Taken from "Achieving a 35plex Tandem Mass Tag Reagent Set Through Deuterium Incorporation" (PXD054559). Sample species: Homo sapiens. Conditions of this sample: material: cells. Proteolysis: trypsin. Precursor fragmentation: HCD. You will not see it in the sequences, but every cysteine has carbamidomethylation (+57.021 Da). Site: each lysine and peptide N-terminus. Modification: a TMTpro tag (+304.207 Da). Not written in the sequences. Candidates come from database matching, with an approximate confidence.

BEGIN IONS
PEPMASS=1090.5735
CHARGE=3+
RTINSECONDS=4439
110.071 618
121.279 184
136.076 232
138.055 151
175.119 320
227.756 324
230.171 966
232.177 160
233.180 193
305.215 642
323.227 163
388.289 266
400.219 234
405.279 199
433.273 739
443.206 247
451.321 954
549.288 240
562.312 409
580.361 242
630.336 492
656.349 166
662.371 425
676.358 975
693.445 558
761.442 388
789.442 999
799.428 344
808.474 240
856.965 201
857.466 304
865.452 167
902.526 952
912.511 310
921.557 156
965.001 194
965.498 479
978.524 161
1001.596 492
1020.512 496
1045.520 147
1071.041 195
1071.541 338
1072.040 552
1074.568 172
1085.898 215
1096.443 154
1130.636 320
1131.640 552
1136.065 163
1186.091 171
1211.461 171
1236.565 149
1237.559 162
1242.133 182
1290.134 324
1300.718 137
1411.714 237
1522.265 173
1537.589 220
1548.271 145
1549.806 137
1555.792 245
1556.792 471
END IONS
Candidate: QENILVEPDTDEQRDYVIDLEK
Assignment confidence: 0.99
Mods: only the fixed ones | Formula: C130[13C]14H231N31[15N]4O50 | Monoisotopic mass: 3268.6960 Da | Precursor mass error: +0.8 ppm | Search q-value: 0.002 | Measured neutral mass: 3268.699 Da | Residues whose order the peaks leave open: P8-V17
Peaks accounted for: 451.321 y1; 580.361 y2; 693.445 y3; 808.474 y4; 921.557 y5; 865.452 y19+++; 433.273 b1; 562.312 b2; 676.358 b3; 789.442 b4; 902.526 b5; 1001.596 b6; 1130.636 b7; 405.279 a1; 761.442 a4; 136.076 Y immonium; 305.215 cleaved tag